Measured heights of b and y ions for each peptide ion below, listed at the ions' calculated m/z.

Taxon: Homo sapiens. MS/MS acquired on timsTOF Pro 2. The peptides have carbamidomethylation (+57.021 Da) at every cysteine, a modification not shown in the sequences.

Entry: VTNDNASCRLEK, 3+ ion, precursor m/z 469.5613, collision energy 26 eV
(489.245 100) [y8++]
(654.304 46) [y11++]
(432.224 41) [y7++]
(977.483 29) [y8]
(603.780 28) [y10++]
(546.759 27) [y9++]
(792.403 25) [y6]

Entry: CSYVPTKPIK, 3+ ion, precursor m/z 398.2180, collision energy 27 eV
(342.226 100) [y6++]
(485.345 73) [y4]
(260.197 71) [y2]
(411.133 71) [b3]
(683.445 63) [y6]
(357.250 44) [y3]
(586.392 17) [y5]

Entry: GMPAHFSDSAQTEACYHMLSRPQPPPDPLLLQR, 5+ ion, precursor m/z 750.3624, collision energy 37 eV
(573.338 100) [y10++]
(416.262 76) [y3]
(1374.191 69) [y23++]
(739.482 65) [y6]
(529.346 57) [y4]
(524.811 55) [y9++]
(843.345 54) [b8]
(1129.473 53) [b11]
(303.178 46) [y2]
(1159.599 45) [y19++]
(864.002 38) [y15++]
(1409.710 36) [y24++]
(1079.583 34) [y18++]
(951.562 31) [y8]
(929.522 27) [y16++]
(998.051 15) [y17++]
(1310.162 14) [y22++]

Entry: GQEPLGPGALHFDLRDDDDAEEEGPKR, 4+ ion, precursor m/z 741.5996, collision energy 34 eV
(953.924 100) [y16++]
(582.288 99) [b6]
(715.373 76) [y6]
(315.130 74) [b3]
(358.190 67) [y6++]
(458.230 63) [y8++]
(1030.480 56) [y9]
(1078.996 55) [y18++]
(586.331 50) [y5]
(1191.552 48) [y21++]
(880.390 37) [y15++]
(1143.025 35) [y20++]
(457.288 29) [y4]
(1220.062 27) [y22++]
(822.877 15) [y14++]
(1022.454 13) [y17++]
(1114.514 13) [y19++]

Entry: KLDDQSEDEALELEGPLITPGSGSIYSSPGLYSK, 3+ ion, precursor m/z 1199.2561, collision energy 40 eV
(751.398 100) [y7]
(397.208 92) [y3]
(664.366 85) [y6]
(991.017 83) [y20++]
(567.314 80) [y5]
(1201.610 75) [y11]
(1131.480 73) [b10]
(1055.539 67) [y21++]
(1198.079 67) [b23++]
(1112.081 65) [y22++]
(1466.701 62) [b28++]
(510.292 61) [y4]
(838.430 56) [y8]
(998.492 54) [b18++]
(1258.631 52) [y12]
(750.372 46) [y15++]
(1423.185 36) [b27++]
(800.896 30) [y16++]
(1600.785 30) [y16]
(941.949 26) [b17++]
(857.438 14) [y17++]
(1001.494 14) [y9]
(1486.691 14) [b13]
(1049.015 12) [b19++]
(1241.595 12) [b24++]
(1373.607 12) [b12]
(1499.738 12) [y15]
(1615.733 12) [b14]

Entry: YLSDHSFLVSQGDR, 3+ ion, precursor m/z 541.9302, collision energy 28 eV
(562.258 100) [y5]
(661.326 40) [y6]
(475.226 38) [y4]
(774.410 36) [y7]
(630.802 34) [y11++]
(482.232 30) [b8++]
(963.457 29) [b8]
(616.273 25) [b5]
(921.479 24) [y8]
(674.318 21) [y12++]
(352.156 20) [b6++]
(1008.511 19) [y9]
(347.167 19) [y3]
(730.860 17) [y13++]
(281.633 16) [y5++]
(703.305 14) [b6]
(573.289 13) [y10++]
(1062.526 11) [b9]
(850.373 7) [b7]
(479.214 5) [b4]
(1149.557 4) [b10]
(575.282 4) [b10++]
(1145.570 4) [y10]